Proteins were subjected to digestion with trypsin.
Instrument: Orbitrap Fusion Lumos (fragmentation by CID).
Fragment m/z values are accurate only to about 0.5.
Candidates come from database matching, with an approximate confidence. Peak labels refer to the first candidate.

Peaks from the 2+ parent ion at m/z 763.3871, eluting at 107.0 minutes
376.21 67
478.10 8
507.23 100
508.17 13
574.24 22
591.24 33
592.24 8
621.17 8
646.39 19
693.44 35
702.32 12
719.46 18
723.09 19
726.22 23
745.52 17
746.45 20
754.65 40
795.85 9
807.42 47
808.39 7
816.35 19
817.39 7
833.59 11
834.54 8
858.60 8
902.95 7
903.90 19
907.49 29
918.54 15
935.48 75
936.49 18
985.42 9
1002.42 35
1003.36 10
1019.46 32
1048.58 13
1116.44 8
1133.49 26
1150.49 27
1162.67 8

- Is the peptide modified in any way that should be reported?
  Yes. Present: a TMT 6/10/11-plex tag on K10.

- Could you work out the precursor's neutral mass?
  Computed: 1524.760 Da. Method: (m/z − 1.00728) × 2.

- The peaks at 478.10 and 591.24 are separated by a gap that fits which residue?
  Taking the difference yields 113.14, in agreement with leucine or isoleucine (L/I), residue mass 113.08.

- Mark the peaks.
  376.21 -> y1, 478.10 -> b4, 507.23 -> y2, 508.17 -> y2 M+1, 574.24 -> b5-NH3, 591.24 -> b5, 592.24 -> b5 M+1, 646.39 -> y8++, 693.44 -> y3, 702.32 -> b6-NH3, 719.46 -> b6, 754.65 -> prec-H2O++, 807.42 -> y4, 808.39 -> y4 M+1, 816.35 -> b7-NH3, 817.39 -> b7-NH3 M+1, 918.54 -> y5-NH3, 935.48 -> y5, 936.49 -> y5 M+1, 1002.42 -> b8-NH3, 1003.36 -> b8-NH3 M+1, 1019.46 -> b8, 1048.58 -> y6, 1133.49 -> b9-NH3, 1150.49 -> b9, 1162.67 -> y7

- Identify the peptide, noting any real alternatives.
  SFENIQNWMK(tmt) (0.99)

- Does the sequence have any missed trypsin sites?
  The peptide contains none.